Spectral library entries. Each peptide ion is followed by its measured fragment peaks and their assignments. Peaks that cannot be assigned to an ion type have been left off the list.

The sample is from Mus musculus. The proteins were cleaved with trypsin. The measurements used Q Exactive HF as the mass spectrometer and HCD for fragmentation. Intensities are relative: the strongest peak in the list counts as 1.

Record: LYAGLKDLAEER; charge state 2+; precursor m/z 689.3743
-----
101.071 | 0.06 <int(AG-CO)>
102.055 | 0.11 <immonium E>
112.087 | 0.06 <immonium R-NH3>
129.066 | 0.06 <int(AG)>
136.075 | 1.00 <immonium Y>
158.092 | 0.09 <y1-NH3>
175.119 | 0.53 <y1>
201.087 | 0.07 <int(AE)>
207.113 | 0.09 <int(YA-CO)>
235.107 | 0.09 <int(YA)>
242.150 | 0.12 <int(AGL)>
242.183 | 0.06 <int(LK)>
244.128 | 0.07 <int(KD)>
249.159 | 0.85 <a2>
277.154 | 0.38 <b2>
287.134 | 0.08 <y2-NH3>
292.130 | 0.24 <int(YAG)>
300.153 | 0.05 <int(DLA)>
304.161 | 0.50 <y2>
348.190 | 0.09 <b3>
377.219 | 0.08 <a4>
405.211 | 0.06 <b4>
504.240 | 0.11 <y4>
515.778 | 0.12 <y9 2+>
551.298 | 0.20 <y10 2+>
617.325 | 0.48 <y5>
632.828 | 0.20 <y11 2+>
732.349 | 0.43 <y6>
860.442 | 0.36 <y7>
1030.549 | 0.33 <y9>
1101.591 | 0.42 <y10>
-----
Probability: 0.99